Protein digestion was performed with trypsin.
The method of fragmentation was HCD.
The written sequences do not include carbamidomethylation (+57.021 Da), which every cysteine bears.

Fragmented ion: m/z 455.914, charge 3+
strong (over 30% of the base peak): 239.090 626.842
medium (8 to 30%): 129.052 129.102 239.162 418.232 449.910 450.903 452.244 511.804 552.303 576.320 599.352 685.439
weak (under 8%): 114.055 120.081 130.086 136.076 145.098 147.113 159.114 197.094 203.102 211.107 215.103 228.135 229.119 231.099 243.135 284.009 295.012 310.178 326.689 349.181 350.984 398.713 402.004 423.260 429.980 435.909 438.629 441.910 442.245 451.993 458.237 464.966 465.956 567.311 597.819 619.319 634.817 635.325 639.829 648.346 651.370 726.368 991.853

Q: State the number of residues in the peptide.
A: It has 11 residues.

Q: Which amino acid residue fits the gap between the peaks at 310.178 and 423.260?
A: gap=113.082; residue=leucine or isoleucine (L/I); residue mass=113.084

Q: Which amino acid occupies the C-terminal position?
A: Lysine, written K.

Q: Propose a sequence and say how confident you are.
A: {"(+42.01)-ATEKDKVEIYK": "99%"}

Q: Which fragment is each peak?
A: {"114.055": "b1", "129.102": "y1-H2O", "130.086": "y1-NH3", "136.076": "imm(Y)", "147.113": "y1", "197.094": "b2-H2O", "215.103": "b2", "310.178": "y2", "349.181": "b6-H2O^2", "398.713": "b7-H2O^2", "418.232": "y10^3", "423.260": "y3", "449.910": "parent-H2O^3", "511.804": "y8^2", "552.303": "y4", "567.311": "y9-H2O^2", "576.320": "y9^2", "626.842": "y10^2", "651.370": "y5"}